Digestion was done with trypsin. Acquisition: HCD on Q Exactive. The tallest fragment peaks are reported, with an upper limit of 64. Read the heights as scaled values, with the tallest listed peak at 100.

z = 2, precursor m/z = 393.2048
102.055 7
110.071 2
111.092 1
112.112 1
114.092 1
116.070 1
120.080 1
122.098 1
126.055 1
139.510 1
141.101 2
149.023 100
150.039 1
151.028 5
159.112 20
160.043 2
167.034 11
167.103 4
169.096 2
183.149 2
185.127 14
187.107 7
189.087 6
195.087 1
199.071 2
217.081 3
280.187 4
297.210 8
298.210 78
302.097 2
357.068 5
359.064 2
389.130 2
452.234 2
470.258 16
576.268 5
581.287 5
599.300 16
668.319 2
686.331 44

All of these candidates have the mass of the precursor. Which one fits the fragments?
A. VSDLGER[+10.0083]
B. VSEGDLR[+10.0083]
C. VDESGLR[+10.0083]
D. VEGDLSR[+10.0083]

B.

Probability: 99%
Annotation: y1 185.127, y2 298.210, y4 470.258, y5 599.300, y6 686.331, b2 187.107, y5-H2O 581.287, y6-H2O 668.319, b2-H2O 169.096, a2 159.112, SE-CO internal 189.087, SE-H2O internal 199.071, SE internal 217.081, EGD internal 302.097, SEGD internal 389.130, imm. E 102.055